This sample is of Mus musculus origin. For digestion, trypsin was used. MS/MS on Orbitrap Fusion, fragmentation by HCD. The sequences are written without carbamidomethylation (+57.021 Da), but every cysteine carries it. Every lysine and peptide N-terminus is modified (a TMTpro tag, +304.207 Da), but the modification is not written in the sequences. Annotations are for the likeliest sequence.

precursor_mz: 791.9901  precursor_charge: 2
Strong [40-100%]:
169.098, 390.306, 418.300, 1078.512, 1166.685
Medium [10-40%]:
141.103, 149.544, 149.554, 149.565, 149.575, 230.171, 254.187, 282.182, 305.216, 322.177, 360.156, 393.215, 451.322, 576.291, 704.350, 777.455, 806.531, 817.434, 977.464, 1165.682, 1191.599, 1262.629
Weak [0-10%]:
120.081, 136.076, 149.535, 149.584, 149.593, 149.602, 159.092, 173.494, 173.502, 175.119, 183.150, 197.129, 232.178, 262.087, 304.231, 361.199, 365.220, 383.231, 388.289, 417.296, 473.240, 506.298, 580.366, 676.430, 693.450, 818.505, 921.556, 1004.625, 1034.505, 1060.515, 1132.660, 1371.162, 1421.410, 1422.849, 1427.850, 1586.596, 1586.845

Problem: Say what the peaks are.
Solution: 451.322 y1+; 580.366 y2+; 693.450 y3+; 806.531 y4+; 921.556 y5+; 1165.682 y7+; 418.300 b1+; 777.455 b4+; 1132.660 b7+; 676.430 y3-NH3+; 390.306 a1+; 360.156 internal PFD; 473.240 internal PFDL; 120.081 immonium F; 305.216 whole tag

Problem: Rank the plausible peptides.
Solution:
1) IPFDLLEK (0.99)

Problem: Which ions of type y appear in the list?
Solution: y1, y2, y3, y4, y5 and y7.